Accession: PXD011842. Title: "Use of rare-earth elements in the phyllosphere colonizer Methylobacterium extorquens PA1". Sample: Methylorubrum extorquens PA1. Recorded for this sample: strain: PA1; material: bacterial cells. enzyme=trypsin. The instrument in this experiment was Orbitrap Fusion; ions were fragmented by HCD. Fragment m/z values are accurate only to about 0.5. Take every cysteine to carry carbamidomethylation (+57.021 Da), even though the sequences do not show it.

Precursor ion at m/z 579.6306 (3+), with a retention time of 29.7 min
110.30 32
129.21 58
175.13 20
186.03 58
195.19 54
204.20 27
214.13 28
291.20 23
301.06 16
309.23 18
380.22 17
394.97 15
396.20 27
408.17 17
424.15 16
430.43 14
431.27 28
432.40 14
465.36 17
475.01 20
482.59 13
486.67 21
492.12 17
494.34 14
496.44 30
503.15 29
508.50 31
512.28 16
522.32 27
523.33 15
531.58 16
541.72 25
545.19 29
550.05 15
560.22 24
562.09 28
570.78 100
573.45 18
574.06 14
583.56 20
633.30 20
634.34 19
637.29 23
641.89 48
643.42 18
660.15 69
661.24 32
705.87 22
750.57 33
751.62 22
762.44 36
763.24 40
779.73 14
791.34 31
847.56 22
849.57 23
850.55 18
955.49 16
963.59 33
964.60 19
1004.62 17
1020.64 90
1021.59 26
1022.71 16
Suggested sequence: NVLKYDNVMNDQRK
Confidence: confident, 99%
Chemical formula: C73H121N23O24S
Matched intensity: 31%
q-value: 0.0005
Source protein: Protein translocase subunit SecA (secA, B7KUB4)
Protein positions: 677-690
Species: Methylorubrum extorquens
Observed mass: 1735.870 Da
Fragment matches: y_5 at 660.15, a_2 at 186.03, y_1-H2O at 129.21, y_10^2 at 641.89, y_12^2 at 762.44, y_5 isotope at 661.24, y_6 at 791.34, b_2 at 214.13, y_3 at 431.27, y_6^2 at 396.20, y_9^2 at 560.22, y_11^2 at 705.87, b_7 at 847.56, b_3-H2O at 309.23, y_8 at 1004.62, b_7^2 at 424.15